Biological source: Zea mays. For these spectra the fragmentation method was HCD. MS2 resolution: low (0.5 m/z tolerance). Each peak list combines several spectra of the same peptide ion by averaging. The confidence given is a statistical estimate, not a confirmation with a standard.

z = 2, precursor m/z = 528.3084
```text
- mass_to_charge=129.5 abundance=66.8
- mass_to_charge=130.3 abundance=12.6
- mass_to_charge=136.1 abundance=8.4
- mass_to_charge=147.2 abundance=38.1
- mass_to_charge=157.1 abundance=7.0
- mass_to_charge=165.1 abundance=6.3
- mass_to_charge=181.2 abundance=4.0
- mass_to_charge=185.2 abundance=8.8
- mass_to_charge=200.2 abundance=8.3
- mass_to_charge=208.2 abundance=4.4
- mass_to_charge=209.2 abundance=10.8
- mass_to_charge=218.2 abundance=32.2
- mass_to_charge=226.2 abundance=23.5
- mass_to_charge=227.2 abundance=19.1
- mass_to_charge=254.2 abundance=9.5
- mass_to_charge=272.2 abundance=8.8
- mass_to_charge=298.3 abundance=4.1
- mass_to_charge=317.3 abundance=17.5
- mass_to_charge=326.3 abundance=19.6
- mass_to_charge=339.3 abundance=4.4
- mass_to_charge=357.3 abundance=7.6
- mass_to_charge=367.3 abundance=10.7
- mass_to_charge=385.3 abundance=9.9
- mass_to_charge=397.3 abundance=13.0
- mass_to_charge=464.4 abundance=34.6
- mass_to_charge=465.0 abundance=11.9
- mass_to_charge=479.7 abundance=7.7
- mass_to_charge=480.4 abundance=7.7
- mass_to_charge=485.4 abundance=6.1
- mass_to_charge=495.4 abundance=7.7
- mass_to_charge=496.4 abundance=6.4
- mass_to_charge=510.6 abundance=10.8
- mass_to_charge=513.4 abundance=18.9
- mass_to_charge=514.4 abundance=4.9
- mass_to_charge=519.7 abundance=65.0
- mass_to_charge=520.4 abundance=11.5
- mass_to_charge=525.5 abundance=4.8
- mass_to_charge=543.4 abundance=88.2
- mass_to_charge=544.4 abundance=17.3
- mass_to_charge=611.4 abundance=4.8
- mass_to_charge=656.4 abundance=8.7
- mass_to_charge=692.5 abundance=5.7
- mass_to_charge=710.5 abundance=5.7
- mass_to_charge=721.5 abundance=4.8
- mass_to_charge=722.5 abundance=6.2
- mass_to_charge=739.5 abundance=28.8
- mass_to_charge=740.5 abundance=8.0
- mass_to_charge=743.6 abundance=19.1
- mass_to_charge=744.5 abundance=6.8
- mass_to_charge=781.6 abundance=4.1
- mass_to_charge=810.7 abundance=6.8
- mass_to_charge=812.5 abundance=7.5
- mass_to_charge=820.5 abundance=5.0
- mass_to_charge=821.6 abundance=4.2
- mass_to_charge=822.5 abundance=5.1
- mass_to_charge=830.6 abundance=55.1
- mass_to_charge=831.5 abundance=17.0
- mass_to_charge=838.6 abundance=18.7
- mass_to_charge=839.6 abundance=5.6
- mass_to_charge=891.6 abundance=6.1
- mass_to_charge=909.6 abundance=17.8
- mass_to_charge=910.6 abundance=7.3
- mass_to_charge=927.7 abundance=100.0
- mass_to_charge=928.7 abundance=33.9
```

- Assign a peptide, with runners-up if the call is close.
  KPSSIPEVAK
Match probability: 99%

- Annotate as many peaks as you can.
  y(1) 147.2, y(2) 218.2, y(3) 317.3, y(5) 543.4, y(5)^2+ 272.2, y(6) 656.4, y(7) 743.6, y(8) 830.6, y(9) 927.7, y(9)^2+ 464.4, b(2) 226.2, b(5) 513.4, b(7) 739.5, b(8) 838.6, b(9) 909.6, y(2)-18 200.2, y(5)-18 525.5, y(8)-18 812.5, b(2)-18 208.2, b(2)-17 209.2, b(5)-18 495.4, b(7)-18 721.5, b(7)-17 722.5, b(8)-18 820.5, b(9)-18 891.6, a(5) 485.4, a(8) 810.7, precursor-18^2+ 519.7, b(5) M+1 514.4, y(5) M+1 544.4, b(7) M+1 740.5, y(7) M+1 744.5, y(8) M+1 831.5, b(8) M+1 839.6, y(9) M+1 928.7